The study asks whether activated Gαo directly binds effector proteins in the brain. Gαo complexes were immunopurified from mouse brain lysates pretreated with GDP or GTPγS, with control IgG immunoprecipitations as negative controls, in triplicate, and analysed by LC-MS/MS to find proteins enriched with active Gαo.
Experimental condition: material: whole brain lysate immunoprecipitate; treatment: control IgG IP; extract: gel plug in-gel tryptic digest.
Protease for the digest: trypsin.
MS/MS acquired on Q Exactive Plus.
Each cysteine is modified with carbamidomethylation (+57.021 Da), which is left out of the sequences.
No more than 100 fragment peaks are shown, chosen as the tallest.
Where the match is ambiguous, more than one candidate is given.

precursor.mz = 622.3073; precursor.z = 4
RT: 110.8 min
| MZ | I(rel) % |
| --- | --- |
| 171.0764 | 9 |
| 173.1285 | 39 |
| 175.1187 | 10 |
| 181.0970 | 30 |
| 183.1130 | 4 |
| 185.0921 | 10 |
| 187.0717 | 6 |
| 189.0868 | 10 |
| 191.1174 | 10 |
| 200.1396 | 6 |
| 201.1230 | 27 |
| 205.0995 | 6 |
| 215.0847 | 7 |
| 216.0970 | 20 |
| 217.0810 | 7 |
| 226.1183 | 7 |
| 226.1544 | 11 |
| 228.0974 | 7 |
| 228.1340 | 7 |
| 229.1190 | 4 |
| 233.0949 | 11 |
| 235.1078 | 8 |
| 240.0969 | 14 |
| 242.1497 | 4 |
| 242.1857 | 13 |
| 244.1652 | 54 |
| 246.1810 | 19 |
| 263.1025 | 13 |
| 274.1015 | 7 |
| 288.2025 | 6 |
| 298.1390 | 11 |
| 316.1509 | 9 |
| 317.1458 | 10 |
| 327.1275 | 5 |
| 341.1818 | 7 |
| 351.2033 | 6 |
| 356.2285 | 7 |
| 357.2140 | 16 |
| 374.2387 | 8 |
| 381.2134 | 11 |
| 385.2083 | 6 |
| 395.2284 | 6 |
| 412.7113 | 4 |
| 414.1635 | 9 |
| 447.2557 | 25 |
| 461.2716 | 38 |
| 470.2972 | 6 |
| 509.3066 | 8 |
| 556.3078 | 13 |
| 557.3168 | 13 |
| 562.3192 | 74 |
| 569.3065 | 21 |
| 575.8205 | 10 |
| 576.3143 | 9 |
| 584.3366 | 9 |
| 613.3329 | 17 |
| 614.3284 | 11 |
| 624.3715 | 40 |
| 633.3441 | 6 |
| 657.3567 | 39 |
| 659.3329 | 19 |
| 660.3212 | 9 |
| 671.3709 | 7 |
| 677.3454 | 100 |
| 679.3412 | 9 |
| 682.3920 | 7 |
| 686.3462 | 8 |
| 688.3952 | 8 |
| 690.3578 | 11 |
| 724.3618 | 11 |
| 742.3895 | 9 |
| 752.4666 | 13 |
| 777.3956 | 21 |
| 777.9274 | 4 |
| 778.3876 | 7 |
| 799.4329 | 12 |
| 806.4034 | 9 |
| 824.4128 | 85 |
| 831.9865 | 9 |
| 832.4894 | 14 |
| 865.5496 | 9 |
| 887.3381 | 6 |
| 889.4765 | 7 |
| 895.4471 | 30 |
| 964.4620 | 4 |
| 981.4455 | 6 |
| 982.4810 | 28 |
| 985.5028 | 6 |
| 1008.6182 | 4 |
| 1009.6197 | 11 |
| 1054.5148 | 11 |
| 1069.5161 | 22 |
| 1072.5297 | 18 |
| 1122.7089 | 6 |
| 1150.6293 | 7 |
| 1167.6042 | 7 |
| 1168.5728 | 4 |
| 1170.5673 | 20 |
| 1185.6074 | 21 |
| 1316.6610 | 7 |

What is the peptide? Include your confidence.
- LKDLNSQADSLMTSSAFDTSQVK, probability 0.99

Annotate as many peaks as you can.
mz,ion
246.1810,y2
374.2387,y3
461.2716,y4
562.3192,y5
677.3454,y6
824.4128,y7
412.7113,y7 2+
895.4471,y8
982.4810,y9
1069.5161,y10
1170.5673,y11
242.1857,b2
357.2140,b3
470.2972,b4
584.3366,b5
671.3709,b6
799.4329,b7
985.5028,b9
1072.5297,b10
1185.6074,b11
1316.6610,b12
356.2285,y3-H2O
659.3329,y6-H2O
660.3212,y6-NH3
806.4034,y7-H2O
964.4620,y9-H2O
1054.5148,b10-H2O
1167.6042,b11-H2O
1168.5728,b11-NH3
171.0764,int TS-H2O
173.1285,int SL-CO
183.1130,int SL-H2O
187.0717,int AD
189.0868,int TS
200.1396,int LN-CO
201.1230,int SL
205.0995,int MT-CO
215.0847,int MT-H2O
216.0970,int SQ
217.0810,int DT
228.1340,int LN
229.1190,int DL
233.0949,int MT
235.1078,int FD-CO
263.1025,int FD
274.1015,int ADS
298.1390,int DSL-H2O
316.1509,int DSL
317.1458,int TSQ

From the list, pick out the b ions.
b2, b3, b4, b5, b6, b7, b9, b10, b11 and b12.

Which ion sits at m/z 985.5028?
Ion b9 is the peak at m/z 985.5028: the first 9 residues (LKDLNSQAD), charge 1+.